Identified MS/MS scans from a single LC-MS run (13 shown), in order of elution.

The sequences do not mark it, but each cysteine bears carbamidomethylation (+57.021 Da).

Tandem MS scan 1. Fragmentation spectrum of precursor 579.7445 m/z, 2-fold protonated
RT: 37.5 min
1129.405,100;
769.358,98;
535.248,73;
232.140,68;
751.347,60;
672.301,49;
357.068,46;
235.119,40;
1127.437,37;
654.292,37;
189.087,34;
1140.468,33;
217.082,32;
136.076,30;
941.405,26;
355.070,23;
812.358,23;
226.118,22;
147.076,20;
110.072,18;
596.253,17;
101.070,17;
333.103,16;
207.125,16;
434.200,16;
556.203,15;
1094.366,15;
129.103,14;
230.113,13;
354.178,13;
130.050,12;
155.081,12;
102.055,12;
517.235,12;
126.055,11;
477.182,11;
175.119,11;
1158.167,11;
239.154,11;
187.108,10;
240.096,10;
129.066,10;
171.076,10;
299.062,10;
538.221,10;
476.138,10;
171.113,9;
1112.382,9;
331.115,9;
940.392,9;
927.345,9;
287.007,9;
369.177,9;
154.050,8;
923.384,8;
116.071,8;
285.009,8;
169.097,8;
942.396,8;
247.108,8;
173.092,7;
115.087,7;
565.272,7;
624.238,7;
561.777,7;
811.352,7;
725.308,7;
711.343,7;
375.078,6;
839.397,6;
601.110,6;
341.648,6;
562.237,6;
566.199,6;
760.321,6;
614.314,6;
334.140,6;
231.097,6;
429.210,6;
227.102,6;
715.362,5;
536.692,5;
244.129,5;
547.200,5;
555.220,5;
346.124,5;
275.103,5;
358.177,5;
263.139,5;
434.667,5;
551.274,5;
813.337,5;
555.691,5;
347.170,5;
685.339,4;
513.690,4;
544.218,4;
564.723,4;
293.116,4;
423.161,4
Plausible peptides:
1. (-17.03)-QYDPHTSDGR (almost certain, 99%)
Monoisotopic mass: 1157.4738 Da
Backbone bonds with an ion: 8 of 9
Peak assignments:
175.119 y1
232.140 y2
347.170 y3
434.200 y4
535.248 y5
672.301 y6
769.358 y7
275.103 b2
624.238 b5
927.345 b8
517.235 y5-H2O
654.292 y6-H2O
751.347 y7-H2O
247.108 a2
538.221 internal PHTSD
101.070 Q immonium
110.072 H immonium
136.076 Y immonium

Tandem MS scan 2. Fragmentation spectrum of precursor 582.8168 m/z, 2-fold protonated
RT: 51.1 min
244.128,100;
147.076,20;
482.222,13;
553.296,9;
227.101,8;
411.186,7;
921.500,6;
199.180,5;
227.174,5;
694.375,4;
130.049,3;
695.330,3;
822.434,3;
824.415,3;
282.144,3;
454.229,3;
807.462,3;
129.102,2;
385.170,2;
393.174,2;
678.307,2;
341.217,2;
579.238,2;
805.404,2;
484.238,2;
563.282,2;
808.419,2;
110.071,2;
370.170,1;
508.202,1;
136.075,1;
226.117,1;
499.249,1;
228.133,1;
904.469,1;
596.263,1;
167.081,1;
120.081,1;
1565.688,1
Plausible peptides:
1. ILNPPSEAVPQ (highly likely, 90%)
Monoisotopic mass: 1163.6186 Da
Backbone bonds with an ion: 5 of 10
Peak assignments:
147.076 y1
244.128 y2
824.415 y8
227.174 b2
341.217 b3
822.434 b8
921.500 b9
130.049 y1-NH3
226.117 y2-H2O
227.101 y2-NH3
805.404 b8-NH3
904.469 b9-NH3
199.180 a2
228.133 internal LN
282.144 internal PPS
385.170 internal PSEA
411.186 internal PPSE
482.222 internal PPSEA
484.238 internal PSEAV

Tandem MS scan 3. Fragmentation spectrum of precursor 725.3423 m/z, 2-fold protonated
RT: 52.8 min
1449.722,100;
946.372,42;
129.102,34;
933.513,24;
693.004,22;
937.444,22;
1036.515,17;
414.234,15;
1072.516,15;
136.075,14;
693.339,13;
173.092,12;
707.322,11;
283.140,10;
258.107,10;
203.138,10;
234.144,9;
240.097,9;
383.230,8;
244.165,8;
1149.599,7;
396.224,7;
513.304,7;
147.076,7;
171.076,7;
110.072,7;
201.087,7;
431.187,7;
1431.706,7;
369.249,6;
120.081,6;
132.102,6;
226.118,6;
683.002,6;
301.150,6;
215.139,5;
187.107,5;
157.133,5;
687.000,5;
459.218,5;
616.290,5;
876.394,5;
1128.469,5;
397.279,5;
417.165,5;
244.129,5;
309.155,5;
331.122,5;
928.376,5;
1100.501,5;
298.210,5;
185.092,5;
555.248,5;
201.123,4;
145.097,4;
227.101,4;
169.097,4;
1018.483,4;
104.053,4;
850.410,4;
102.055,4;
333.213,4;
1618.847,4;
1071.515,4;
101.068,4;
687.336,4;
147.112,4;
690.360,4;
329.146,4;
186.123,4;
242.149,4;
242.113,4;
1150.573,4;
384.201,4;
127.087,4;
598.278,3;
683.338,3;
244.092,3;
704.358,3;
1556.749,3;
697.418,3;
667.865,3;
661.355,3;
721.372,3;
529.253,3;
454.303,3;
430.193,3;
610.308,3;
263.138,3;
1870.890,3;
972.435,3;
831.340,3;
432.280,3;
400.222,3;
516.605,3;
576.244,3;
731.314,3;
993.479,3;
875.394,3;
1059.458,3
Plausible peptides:
1. (+42.01)-ASGADSKGDDLSTAI (almost certain, 99%)
Monoisotopic mass: 1448.6631 Da
Backbone bonds with an ion: 8 of 14
Peak assignments:
132.102 y1
203.138 y2
201.087 b2
258.107 b3
329.146 b4
831.340 b9
946.372 b10
1059.458 b11
616.290 y13-H2O 2+
240.097 b3-H2O
1128.469 b12-H2O
173.092 a2
301.150 a4

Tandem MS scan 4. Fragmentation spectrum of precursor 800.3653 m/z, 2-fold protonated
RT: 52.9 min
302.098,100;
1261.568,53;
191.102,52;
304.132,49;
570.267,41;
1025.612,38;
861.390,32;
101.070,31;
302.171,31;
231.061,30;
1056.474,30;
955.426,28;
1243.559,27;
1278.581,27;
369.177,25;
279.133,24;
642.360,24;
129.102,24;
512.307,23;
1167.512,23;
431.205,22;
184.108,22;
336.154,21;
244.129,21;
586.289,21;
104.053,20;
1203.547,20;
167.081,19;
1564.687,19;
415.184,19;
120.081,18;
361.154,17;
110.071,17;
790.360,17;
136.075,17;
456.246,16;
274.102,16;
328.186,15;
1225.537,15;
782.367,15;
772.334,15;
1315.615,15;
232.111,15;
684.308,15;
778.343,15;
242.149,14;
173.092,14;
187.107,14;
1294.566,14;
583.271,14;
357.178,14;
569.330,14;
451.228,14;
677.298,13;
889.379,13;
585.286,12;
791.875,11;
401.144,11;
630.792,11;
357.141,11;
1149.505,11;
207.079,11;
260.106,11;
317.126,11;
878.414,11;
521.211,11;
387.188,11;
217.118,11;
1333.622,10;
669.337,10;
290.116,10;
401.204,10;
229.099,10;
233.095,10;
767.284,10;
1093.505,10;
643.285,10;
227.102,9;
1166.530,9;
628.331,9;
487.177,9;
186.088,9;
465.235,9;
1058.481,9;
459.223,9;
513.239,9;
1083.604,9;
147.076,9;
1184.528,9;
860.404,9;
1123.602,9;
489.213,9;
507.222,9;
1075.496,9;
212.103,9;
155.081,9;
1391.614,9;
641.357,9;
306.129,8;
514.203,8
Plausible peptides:
1. QMGTNKFASQQGMTA (highly likely, 90%)
Monoisotopic mass: 1598.7181 Da
Backbone bonds with an ion: 6 of 14
Peak assignments:
191.102 y2
507.222 y5
260.106 b2
317.126 b3
878.414 b8
1093.505 b10
1278.581 b12
173.092 y2-H2O
304.132 y3-H2O
361.154 y4-H2O
489.213 y5-H2O
583.271 y11-NH3 2+
401.144 b4-NH3
514.203 b5-H2O
643.285 b6-NH3
790.360 b7-NH3
860.404 b8-H2O
861.390 b8-NH3
1075.496 b10-H2O
1203.547 b11-H2O
1261.568 b12-NH3
630.792 b12-H2O 2+
1391.614 b13-H2O
101.070 a1
232.111 a2
290.116 internal MGT
104.053 M immonium
120.081 F immonium

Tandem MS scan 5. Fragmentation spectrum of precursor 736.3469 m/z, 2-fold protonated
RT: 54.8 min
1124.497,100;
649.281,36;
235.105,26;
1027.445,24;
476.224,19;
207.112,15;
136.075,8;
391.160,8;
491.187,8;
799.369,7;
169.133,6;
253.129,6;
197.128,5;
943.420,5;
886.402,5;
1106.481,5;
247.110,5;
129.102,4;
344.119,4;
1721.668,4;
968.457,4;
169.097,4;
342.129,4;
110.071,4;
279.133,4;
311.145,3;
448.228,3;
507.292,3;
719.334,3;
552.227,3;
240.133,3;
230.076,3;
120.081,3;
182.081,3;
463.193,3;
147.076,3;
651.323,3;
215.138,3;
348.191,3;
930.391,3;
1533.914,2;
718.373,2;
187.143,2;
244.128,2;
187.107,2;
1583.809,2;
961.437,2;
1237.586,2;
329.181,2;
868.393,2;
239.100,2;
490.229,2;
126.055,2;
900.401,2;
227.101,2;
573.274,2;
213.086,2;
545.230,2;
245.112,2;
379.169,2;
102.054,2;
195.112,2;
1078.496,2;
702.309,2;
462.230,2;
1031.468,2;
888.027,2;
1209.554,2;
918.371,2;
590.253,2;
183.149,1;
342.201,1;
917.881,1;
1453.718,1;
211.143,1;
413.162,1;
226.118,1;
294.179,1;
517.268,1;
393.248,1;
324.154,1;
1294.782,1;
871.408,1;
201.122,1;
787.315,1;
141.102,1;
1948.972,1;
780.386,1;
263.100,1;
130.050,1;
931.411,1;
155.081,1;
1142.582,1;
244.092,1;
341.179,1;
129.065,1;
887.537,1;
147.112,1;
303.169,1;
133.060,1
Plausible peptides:
1. AYIPPSGHPPESGY (almost certain, 99%)
Monoisotopic mass: 1470.6779 Da
Backbone bonds with an ion: 8 of 13
Peak assignments:
182.081 y1
239.100 y2
552.227 y5
649.281 y6
930.391 y9
1027.445 y10
1124.497 y11
1237.586 y12
235.105 b2
348.191 b3
1106.481 y11-H2O
207.112 a2
183.149 internal IP-CO
195.112 internal PP
211.143 internal IP
227.101 internal PE
324.154 internal PPE
379.169 internal PSGH
476.224 internal PPSGH
573.274 internal PPSGHP
102.054 E immonium
110.071 H immonium
136.075 Y immonium

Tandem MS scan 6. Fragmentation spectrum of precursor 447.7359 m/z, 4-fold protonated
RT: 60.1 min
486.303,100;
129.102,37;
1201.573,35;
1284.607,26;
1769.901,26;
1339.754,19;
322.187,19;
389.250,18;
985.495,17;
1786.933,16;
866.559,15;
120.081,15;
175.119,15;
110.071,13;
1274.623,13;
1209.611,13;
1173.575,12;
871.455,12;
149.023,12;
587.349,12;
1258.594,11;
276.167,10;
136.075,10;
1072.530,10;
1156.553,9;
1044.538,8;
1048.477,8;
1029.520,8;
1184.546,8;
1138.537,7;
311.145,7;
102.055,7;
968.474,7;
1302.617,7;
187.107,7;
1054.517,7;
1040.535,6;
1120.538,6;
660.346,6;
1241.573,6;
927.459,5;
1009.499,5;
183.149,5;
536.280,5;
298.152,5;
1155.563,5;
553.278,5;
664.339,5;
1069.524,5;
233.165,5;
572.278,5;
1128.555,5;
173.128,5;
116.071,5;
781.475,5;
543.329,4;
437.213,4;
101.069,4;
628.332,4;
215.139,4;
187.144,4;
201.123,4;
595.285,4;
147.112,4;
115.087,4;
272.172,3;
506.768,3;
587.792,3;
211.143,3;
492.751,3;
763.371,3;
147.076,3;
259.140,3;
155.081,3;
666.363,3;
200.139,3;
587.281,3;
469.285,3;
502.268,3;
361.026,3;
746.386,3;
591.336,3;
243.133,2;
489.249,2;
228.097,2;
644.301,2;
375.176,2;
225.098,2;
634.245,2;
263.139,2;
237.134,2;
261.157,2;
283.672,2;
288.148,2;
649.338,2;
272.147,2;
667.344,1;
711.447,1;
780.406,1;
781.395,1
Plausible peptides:
1. RMSPRKDNSETPLTR (almost certain, 99%)
Monoisotopic mass: 1786.9108 Da
Backbone bonds with an ion: 11 of 14
Peak assignments:
175.119 y1
276.167 y2
389.250 y3
486.303 y4
587.349 y5
288.148 b2
375.176 b3
628.332 b5
871.455 b7
985.495 b8
1072.530 b9
1201.573 b10
1302.617 b11
259.140 y2-NH3
968.474 b8-NH3
1054.517 b9-H2O
1184.546 b10-NH3
1284.607 b11-H2O
1044.538 a9
1173.575 a10
1274.623 a11
469.285 internal SPRK
102.055 E immonium

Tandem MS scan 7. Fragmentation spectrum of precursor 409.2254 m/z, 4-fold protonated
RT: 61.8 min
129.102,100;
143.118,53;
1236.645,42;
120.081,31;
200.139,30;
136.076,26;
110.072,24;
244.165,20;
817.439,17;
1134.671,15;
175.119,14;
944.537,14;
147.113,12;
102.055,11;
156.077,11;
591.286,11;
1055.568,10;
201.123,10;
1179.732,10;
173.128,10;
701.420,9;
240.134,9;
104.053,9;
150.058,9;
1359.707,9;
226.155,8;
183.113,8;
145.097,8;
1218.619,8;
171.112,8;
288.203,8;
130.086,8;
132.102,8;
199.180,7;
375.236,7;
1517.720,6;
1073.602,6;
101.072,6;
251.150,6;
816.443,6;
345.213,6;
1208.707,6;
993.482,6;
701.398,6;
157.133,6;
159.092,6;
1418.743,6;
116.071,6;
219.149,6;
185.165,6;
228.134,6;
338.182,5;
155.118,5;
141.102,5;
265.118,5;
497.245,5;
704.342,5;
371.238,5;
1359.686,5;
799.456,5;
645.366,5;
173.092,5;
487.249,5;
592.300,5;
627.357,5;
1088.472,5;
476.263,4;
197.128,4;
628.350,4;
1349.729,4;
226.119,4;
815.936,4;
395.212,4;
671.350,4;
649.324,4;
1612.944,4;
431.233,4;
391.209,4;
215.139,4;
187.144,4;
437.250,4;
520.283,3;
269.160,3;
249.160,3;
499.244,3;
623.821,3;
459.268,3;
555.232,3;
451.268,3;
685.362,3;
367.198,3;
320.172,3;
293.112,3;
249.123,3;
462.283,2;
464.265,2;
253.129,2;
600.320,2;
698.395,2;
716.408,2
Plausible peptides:
1. GLNIYEKDDKLTPK (almost certain, 99%)
Monoisotopic mass: 1632.8723 Da
Backbone bonds with an ion: 9 of 13
Peak assignments:
147.113 y1
244.165 y2
345.213 y3
701.420 y6
816.443 y7
944.537 y8
1236.645 y10
1349.729 y11
171.112 b2
129.102 y1-H2O
130.086 y1-NH3
226.155 y2-H2O
464.265 y8-NH3 2+
1055.568 y9-H2O
143.118 a2
817.439 parent 2+
487.249 internal KDDK
102.055 E immonium
136.076 Y immonium

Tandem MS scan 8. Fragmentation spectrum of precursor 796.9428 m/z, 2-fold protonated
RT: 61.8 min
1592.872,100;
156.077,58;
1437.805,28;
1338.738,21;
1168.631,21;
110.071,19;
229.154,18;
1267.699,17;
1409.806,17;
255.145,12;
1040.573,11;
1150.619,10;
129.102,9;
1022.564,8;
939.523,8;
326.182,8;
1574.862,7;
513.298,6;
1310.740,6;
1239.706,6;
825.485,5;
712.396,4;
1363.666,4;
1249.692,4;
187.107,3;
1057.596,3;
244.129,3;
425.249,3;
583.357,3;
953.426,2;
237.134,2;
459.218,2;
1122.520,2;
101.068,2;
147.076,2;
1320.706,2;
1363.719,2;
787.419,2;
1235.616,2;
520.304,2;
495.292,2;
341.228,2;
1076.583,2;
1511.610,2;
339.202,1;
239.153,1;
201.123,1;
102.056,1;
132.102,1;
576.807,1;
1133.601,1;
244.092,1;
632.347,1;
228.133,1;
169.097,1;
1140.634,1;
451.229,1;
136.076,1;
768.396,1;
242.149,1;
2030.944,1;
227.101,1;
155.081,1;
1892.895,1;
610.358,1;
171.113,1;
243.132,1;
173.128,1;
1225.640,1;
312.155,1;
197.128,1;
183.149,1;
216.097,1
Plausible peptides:
1. LARIEELNTQVAVH (almost certain, 99%)
Monoisotopic mass: 1591.8682 Da
Backbone bonds with an ion: 10 of 13
Peak assignments:
156.077 y1
255.145 y2
326.182 y3
425.249 y4
768.396 y7
341.228 b3
583.357 b5
712.396 b6
825.485 b7
939.523 b8
1040.573 b9
1168.631 b10
1267.699 b11
1338.738 b12
1437.805 b13
237.134 y2-H2O
1235.616 y11-NH3
1022.564 b9-H2O
1150.619 b10-H2O
1249.692 b11-H2O
1140.634 a10
1239.706 a11
1310.740 a12
1409.806 a13
1592.872 parent
171.113 internal VA
216.097 internal NT
228.133 internal LN
243.132 internal IE
102.056 E immonium
110.071 H immonium

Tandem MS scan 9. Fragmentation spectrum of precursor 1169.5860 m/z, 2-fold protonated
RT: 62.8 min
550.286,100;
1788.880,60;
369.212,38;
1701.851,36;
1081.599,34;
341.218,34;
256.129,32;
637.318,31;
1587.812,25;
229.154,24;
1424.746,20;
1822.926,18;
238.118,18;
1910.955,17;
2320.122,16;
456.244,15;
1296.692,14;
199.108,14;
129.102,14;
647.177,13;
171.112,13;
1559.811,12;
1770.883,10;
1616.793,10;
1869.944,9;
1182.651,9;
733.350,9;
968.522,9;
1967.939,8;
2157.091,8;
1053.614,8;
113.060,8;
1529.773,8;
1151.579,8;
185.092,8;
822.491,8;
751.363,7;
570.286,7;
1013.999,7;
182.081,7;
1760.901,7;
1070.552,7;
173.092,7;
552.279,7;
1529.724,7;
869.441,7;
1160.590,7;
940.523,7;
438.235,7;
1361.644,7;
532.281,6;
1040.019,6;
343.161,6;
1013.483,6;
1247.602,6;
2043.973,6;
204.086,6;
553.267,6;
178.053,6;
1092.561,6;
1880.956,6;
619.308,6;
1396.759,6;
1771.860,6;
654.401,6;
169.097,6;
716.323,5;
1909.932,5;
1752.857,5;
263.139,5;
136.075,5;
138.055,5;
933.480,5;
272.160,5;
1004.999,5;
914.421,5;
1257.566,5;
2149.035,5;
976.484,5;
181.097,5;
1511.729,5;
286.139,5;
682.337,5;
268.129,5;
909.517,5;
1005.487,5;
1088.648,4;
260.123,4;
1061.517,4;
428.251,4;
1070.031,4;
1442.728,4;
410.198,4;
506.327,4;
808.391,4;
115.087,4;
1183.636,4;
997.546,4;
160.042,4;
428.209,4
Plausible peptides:
1. TASPAPSTRVITNQYNSPTGLY (almost certain, 99%)
Monoisotopic mass: 2337.1601 Da
Backbone bonds with an ion: 13 of 21
Peak assignments:
182.081 y1
550.286 y5
637.318 y6
751.363 y7
914.421 y8
1257.566 y11
1910.955 y17
1040.019 y19 2+
173.092 b2
260.123 b3
428.209 b5
869.441 b9
968.522 b10
1081.599 b11
1182.651 b12
1296.692 b13
1424.746 b14
1587.812 b15
1701.851 b16
1788.880 b17
2157.091 b21
532.281 y5-H2O
619.308 y6-H2O
733.350 y7-H2O
2149.035 y20-NH3
410.198 b5-H2O
1770.883 b17-H2O
1771.860 b17-NH3
1013.999 b20-NH3 2+
1070.031 b21-H2O 2+
1070.552 b21-NH3 2+
940.523 a10
1396.759 a14
1559.811 a15
1160.590 parent-H2O 2+
169.097 internal PA
171.112 internal GL
181.097 internal PT-H2O
185.092 internal SP
199.108 internal PT
238.118 internal ASP-H2O
256.129 internal ASP
268.129 internal PST-H2O
272.160 internal TGL
286.139 internal PST
343.161 internal SPTG
369.212 internal PTGL
428.251 internal VITN
136.075 Y immonium

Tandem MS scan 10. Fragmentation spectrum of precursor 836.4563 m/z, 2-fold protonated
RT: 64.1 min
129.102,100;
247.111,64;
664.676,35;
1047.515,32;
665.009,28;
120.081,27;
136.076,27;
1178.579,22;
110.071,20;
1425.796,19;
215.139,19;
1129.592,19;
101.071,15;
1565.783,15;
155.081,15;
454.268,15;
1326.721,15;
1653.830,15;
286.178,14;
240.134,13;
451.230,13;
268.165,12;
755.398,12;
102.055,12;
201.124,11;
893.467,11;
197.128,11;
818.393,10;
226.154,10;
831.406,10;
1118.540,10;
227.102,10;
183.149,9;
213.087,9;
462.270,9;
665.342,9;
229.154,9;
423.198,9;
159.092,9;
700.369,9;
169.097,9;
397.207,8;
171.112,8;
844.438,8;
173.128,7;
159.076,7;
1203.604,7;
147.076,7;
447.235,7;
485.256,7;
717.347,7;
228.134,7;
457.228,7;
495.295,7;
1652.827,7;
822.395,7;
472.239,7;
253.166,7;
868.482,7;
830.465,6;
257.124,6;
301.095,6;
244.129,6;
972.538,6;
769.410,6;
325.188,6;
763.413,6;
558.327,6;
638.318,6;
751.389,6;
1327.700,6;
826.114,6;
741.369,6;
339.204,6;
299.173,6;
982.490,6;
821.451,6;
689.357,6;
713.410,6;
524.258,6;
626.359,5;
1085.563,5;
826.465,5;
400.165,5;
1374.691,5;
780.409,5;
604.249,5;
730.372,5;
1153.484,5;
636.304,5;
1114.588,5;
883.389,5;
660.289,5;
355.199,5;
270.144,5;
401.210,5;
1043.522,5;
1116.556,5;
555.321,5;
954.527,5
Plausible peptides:
1. ASKSAILEATPKEVPM (highly likely, 90%)
Monoisotopic mass: 1670.8913 Da
Backbone bonds with an ion: 5 of 15
Peak assignments:
247.111 y2
700.369 y6
1114.588 y10
159.076 b2
558.327 b6
972.538 b10
1326.721 b13
1425.796 b14
713.410 b14 2+
270.144 b3-NH3
954.527 b10-H2O
102.055 E immonium

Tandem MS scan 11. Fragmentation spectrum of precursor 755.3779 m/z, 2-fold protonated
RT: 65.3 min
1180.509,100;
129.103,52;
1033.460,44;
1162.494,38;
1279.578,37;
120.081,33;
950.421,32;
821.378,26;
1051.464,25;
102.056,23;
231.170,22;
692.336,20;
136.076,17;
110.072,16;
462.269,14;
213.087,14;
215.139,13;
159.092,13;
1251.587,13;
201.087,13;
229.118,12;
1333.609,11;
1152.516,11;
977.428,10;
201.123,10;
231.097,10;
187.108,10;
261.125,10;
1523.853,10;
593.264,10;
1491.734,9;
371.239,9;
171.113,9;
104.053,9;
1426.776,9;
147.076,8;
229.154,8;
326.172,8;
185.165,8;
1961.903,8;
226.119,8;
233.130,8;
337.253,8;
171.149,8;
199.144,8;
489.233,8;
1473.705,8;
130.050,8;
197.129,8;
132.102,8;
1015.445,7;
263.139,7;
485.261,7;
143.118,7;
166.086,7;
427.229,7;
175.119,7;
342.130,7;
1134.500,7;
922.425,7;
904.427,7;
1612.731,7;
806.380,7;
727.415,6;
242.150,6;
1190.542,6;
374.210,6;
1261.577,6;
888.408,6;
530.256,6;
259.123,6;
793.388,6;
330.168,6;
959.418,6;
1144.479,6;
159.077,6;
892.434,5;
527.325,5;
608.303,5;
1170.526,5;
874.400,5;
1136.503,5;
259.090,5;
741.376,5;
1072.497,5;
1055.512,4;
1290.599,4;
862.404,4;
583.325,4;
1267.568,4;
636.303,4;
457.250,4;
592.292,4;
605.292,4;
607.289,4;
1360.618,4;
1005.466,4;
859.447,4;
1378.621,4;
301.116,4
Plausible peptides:
1. SGRYEVEETEVVI (almost certain, 99%)
Monoisotopic mass: 1508.7359 Da
Backbone bonds with an ion: 8 of 12
Peak assignments:
132.102 y1
231.170 y2
593.264 b5
692.336 b6
821.378 b7
950.421 b8
1051.464 b9
1180.509 b10
1279.578 b11
1033.460 b9-H2O
1162.494 b10-H2O
1261.577 b11-H2O
793.388 a7
922.425 a8
1152.516 a10
1251.587 a11
330.168 internal TEV
102.056 E immonium
136.076 Y immonium

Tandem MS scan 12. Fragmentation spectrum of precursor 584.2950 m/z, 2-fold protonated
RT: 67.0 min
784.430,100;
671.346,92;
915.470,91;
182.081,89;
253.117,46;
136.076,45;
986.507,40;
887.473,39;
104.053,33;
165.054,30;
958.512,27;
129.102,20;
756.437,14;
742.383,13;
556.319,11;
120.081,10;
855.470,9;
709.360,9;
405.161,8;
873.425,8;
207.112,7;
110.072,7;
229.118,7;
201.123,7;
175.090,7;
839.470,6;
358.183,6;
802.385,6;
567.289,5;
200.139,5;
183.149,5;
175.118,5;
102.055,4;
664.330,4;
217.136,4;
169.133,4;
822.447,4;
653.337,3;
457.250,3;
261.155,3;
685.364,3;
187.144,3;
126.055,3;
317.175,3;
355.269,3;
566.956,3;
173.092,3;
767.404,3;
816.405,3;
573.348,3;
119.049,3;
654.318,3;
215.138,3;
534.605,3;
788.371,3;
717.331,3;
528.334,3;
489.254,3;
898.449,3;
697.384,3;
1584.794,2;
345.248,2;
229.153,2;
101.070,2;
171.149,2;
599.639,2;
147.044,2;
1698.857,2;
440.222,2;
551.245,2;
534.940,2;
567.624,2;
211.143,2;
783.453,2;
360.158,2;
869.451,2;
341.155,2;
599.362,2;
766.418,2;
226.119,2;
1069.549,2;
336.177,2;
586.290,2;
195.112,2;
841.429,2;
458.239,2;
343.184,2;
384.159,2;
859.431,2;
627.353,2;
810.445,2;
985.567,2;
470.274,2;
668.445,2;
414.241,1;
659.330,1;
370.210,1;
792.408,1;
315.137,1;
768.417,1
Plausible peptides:
1. SNRVVDLMAY (almost certain, 99%)
Monoisotopic mass: 1166.5754 Da
Backbone bonds with an ion: 7 of 9
Peak assignments:
182.081 y1
253.117 y2
384.159 y3
358.183 b3
457.250 b4
556.319 b5
671.346 b6
336.177 b6 2+
784.430 b7
915.470 b8
458.239 b8 2+
986.507 b9
341.155 b3-NH3
440.222 b4-NH3
653.337 b6-H2O
654.318 b6-NH3
766.418 b7-H2O
767.404 b7-NH3
898.449 b8-NH3
756.437 a7
887.473 a8
958.512 a9
201.123 internal DL-CO
229.118 internal DL
360.158 internal DLM
470.274 internal RVVD
104.053 M immonium
136.076 Y immonium

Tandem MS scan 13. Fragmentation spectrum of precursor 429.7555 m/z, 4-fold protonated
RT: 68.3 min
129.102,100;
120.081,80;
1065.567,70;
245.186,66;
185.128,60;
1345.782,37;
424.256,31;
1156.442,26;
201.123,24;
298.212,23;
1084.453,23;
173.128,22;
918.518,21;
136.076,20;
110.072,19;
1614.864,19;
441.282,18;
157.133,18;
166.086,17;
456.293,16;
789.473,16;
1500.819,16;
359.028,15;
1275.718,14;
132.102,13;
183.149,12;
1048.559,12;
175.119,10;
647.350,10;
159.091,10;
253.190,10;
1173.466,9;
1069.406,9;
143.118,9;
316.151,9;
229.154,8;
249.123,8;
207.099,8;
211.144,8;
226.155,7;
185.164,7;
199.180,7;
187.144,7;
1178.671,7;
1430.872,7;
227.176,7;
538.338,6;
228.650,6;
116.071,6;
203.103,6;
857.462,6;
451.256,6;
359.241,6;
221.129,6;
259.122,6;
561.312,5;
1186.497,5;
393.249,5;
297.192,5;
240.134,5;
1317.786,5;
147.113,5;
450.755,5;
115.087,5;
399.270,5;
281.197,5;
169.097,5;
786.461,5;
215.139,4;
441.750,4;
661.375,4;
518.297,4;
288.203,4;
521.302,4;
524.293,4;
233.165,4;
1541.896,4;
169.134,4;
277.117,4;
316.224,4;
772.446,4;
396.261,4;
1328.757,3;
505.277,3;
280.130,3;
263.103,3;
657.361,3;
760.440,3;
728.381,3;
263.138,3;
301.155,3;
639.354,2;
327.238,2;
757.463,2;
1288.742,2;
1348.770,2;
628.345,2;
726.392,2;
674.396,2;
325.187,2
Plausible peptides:
1. KVVNPLFEKRPKNF (almost certain, 99%)
Monoisotopic mass: 1714.9883 Da
Backbone bonds with an ion: 10 of 13
Peak assignments:
166.086 y1
280.130 y2
505.277 y4
661.375 y5
221.129 y5 3+
789.473 y6
918.518 y7
1065.567 y8
1178.671 y9
1275.718 y10
327.238 b3
441.282 b4
538.338 b5
263.103 y2-NH3
772.446 y6-NH3
450.755 y7-H2O 2+
451.256 y7-NH3 2+
1048.559 y8-NH3
524.293 y8-H2O 2+
211.144 b2-NH3
424.256 b4-NH3
521.302 b5-NH3
325.187 internal NPL
518.297 internal LFEK
561.312 internal FEKR
120.081 F immonium

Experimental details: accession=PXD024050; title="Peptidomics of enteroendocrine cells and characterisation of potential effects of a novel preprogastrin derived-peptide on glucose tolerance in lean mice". Origin (species): Mus musculus. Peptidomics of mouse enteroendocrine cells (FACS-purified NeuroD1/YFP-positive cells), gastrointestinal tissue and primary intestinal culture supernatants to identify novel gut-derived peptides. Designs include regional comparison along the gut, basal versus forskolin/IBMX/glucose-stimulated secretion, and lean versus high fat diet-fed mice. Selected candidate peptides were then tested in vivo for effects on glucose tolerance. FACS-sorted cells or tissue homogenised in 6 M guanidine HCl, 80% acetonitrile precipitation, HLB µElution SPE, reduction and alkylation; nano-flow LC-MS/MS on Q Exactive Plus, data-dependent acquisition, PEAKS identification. Digestion: none; peptides measured without protease treatment.